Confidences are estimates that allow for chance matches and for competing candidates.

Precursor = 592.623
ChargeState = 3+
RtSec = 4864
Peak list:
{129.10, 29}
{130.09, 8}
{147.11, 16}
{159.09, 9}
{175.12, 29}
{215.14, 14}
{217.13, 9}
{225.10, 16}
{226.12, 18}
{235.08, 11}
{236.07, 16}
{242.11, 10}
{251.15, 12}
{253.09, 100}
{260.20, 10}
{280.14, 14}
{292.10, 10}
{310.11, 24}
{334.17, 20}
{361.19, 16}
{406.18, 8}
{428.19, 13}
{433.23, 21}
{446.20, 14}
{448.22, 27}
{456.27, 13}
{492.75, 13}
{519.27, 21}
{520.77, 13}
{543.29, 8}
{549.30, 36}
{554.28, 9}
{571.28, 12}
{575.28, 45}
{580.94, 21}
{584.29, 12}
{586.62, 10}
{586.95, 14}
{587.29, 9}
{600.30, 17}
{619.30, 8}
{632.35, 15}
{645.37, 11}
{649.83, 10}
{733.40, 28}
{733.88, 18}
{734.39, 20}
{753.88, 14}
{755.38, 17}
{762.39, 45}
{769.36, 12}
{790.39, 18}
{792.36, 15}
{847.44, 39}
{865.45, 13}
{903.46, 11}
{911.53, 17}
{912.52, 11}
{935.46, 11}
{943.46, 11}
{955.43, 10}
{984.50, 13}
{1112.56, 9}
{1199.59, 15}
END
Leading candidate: DHGPAVSGAHNTIIC(+57.02)AR (high, 99%)
Formula: C73H118N26O24S
Matched intensity: 50%
Cleavages seen: 13 of 16
From protein: ATP-citrate synthase (ACLY, P53396)
Location: 899-915
Order taken from the database: P4-A5, G8-A9, C15-A16
Fragment ions: 175.12 y1 | 215.14 TI internal | 225.10 a2 | 226.12 GPA internal | 235.08 b2-H2O | 253.09 b2 | 292.10 b3-H2O | 310.11 b3 | 406.18 y3 | 492.75 y8++ | 519.27 y4 | 554.28 y16+++ | 586.62 parent-H2O+++ | 586.95 parent-NH3+++ | 600.30 y11++ | 632.35 y5 | 649.83 y12++ | 733.40 y6 | 733.88 y14++ | 734.39 y14++ iso1 | 753.88 y15-NH3++ | 762.39 y15++ | 792.36 b9 | 847.44 y7 | 984.50 y8 | 1112.56 y10 | 1199.59 y11

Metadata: Species of origin: Homo sapiens. Sample conditions: material: glioblastoma cell line cells. Fragmentation technique: HCD.